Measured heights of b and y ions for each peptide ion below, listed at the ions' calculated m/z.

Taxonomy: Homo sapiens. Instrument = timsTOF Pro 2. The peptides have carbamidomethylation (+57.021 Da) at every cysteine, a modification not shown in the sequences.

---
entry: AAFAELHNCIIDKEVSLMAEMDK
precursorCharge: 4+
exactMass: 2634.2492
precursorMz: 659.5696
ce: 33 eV
masses: [290.150, 361.187, 393.180, 522.223, 593.260, 640.815, 698.328, 724.300, 740.373, 754.870, 806.893, 811.412, 837.384, 856.427, 924.417, 948.449, 1014.446, 1016.979, 1022.006, 1023.485, 1073.521, 1127.530, 1138.042, 1152.527, 1282.613, 1395.649]
heights: [48, 57, 51, 56, 68, 52, 39, 94, 30, 38, 55, 67, 36, 59, 100, 87, 35, 55, 97, 35, 65, 14, 66, 23, 29, 27]
ann: ["b3", "b4", "y3", "y4", "y5", "y11^2", "y12^2", "y6", "b7", "y13^2", "b14^2", "y14^2", "y7", "b15^2", "y8", "y16^2", "b9", "y17^2", "b18^2", "y9", "y18^2", "b10", "y19^2", "y10", "y22^2", "y12"]

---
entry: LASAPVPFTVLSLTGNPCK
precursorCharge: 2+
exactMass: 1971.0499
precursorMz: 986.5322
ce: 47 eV
masses: [440.250, 518.239, 539.319, 575.261, 676.308, 783.440, 789.392, 876.424, 884.488, 989.508, 1189.625, 1336.693, 1433.746]
heights: [58, 79, 47, 19, 36, 84, 36, 100, 35, 29, 34, 14, 100]
ann: ["b5", "y4", "b6", "y5", "y6", "b8", "y7", "y8", "b9", "y9", "y11", "y12", "y13"]

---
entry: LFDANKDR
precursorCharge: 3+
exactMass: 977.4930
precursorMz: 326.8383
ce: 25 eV
masses: [290.146, 302.164, 359.678, 376.187, 418.241, 447.224, 532.284, 603.321, 718.348]
heights: [60, 56, 76, 56, 98, 39, 44, 100, 87]
ann: ["y2", "y5^2", "y6^2", "b3", "y3", "b4", "y4", "y5", "y6"]

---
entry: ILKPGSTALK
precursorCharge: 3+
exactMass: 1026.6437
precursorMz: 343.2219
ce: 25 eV
masses: [260.197, 331.234, 337.198, 401.245, 519.314, 576.335, 673.388, 801.483]
heights: [24, 25, 54, 39, 33, 38, 100, 16]
ann: ["y2", "y3", "y7^2", "y8^2", "y5", "y6", "y7", "y8"]

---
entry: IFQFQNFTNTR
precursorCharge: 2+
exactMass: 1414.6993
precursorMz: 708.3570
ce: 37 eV
masses: [261.160, 389.218, 390.210, 491.257, 536.287, 638.326, 664.345, 752.369, 778.388, 880.427, 925.457, 1027.496, 1155.554, 1302.623]
heights: [53, 62, 18, 36, 23, 77, 32, 46, 33, 51, 31, 100, 41, 42]
ann: ["b2", "b3", "y3", "y4", "b4", "y5", "b5", "y6", "b6", "y7", "b7", "y8", "y9", "y10"]

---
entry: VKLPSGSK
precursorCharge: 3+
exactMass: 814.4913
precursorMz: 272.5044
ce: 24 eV
masses: [291.166, 341.255, 378.198, 475.251, 588.335]
heights: [100, 80, 64, 94, 67]
ann: ["y3", "b3", "y4", "y5", "y6"]

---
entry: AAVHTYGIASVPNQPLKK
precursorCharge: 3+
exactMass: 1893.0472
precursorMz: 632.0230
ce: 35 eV
masses: [412.753, 485.345, 486.251, 613.403, 626.375, 643.320, 700.341, 727.446, 813.425, 824.499, 884.462, 971.495, 1010.599, 1070.563, 1281.659]
heights: [50, 27, 41, 22, 50, 23, 41, 30, 42, 100, 28, 49, 68, 22, 8]
ann: ["y7^2", "y4", "b10^2", "y5", "y12^2", "b6", "b7", "y6", "b8", "y7", "b9", "b10", "y9", "b11", "b13"]

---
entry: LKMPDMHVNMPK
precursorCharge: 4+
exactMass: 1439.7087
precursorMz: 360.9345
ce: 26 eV
masses: [244.166, 363.192, 373.227, 375.206, 427.207, 489.249, 534.752, 585.307, 588.317, 716.347, 725.376, 856.417, 971.444, 1068.496]
heights: [68, 42, 32, 22, 44, 30, 51, 41, 100, 27, 31, 40, 10, 24]
ann: ["y2", "y6^2", "b3", "y3", "b7^2", "y4", "y9^2", "b5", "y5", "b6", "y6", "y7", "y8", "y9"]